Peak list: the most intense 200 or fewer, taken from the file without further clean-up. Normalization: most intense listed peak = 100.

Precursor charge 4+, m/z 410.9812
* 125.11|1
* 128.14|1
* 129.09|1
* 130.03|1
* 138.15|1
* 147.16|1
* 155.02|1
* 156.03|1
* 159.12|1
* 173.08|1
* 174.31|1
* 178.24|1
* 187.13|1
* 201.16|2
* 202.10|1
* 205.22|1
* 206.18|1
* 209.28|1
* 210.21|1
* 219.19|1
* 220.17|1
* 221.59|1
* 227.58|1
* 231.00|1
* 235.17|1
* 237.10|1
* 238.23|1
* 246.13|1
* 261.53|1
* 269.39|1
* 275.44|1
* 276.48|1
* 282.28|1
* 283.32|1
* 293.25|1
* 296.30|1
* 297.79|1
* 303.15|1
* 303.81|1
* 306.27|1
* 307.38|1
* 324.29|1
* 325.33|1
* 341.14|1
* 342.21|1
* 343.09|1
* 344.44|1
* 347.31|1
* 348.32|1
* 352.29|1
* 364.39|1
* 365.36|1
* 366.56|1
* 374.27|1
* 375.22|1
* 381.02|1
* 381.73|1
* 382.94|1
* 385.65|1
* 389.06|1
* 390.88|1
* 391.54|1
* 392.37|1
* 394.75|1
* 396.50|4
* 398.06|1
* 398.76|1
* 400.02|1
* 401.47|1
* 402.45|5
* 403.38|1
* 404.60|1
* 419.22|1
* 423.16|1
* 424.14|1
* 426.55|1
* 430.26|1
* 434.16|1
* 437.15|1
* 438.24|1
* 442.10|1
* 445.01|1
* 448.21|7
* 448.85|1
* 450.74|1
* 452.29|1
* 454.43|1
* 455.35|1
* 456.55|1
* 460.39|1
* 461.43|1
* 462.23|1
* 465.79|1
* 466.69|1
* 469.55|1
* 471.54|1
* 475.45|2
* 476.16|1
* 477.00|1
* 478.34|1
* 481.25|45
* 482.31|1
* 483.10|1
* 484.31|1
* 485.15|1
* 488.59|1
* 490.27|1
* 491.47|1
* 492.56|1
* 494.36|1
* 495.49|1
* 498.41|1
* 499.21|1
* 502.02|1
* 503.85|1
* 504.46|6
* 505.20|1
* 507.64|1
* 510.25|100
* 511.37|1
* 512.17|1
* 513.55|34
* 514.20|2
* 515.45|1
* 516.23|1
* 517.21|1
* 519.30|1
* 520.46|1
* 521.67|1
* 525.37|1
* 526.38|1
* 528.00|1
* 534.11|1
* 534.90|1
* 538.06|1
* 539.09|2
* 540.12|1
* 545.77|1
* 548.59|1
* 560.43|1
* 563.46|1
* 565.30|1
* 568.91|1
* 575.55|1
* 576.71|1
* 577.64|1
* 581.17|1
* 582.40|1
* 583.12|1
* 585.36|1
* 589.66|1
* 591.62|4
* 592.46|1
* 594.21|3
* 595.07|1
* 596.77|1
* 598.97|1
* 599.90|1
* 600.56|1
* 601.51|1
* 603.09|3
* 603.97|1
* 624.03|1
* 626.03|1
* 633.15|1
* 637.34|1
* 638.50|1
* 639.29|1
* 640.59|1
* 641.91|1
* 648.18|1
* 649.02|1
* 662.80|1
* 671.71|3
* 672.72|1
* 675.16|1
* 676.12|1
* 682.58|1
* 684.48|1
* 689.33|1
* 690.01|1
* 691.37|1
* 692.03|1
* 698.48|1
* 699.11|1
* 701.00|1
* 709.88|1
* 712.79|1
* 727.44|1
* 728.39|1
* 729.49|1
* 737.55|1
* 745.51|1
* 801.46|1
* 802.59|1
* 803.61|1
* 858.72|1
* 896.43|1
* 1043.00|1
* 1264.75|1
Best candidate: LSVHQFKPEDITVK
Chance of being right: 99%
Intensity explained: 63%
Backbone bonds with an ion: 5 of 13
Measured neutral mass: 1639.896 Da
Order not shown by the fragments: Q5-D10, I11-K14
Peak identities: 510.25 -> y13^3; 481.25 -> y12^3; 448.21 -> y11^3; 402.45 -> y10^3; 591.62 -> b10^2; 671.71 -> y11^2; 603.09 -> y10^2

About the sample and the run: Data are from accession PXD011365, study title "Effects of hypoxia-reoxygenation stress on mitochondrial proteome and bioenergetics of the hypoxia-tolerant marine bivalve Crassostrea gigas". Origin (species): Magallana gigas. Sample conditions: material: gill mitochondria. For digestion, trypsin was used. MS2 fragmentation method: CID. Fragment masses are of low resolution, good to about 0.5 m/z.